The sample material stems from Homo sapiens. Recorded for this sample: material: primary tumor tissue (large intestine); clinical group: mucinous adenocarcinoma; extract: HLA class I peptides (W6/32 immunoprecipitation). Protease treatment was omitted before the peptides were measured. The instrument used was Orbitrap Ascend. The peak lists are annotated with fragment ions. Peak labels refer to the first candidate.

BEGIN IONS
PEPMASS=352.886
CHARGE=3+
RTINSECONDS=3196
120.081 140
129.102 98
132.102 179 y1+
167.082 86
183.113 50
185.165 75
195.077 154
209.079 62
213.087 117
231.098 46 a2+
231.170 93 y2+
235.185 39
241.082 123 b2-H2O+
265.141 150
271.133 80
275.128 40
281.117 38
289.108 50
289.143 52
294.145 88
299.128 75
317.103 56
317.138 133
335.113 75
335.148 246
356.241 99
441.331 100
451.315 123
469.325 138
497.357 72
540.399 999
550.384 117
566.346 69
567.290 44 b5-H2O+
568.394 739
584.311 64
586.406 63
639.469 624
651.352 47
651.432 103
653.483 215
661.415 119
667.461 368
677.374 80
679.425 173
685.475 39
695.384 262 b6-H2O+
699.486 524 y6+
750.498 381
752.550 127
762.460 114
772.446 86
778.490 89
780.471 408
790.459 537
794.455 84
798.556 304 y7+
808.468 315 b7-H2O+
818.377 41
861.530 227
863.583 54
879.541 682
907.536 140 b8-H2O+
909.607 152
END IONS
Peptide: EEVARKLVI 0.99
Modifications: none
Chemical formula: C47H85N13O14
Explained intensity: 18%
Cleavages seen: 4 of 8
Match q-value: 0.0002
Residues whose order the peaks leave open: A4-L7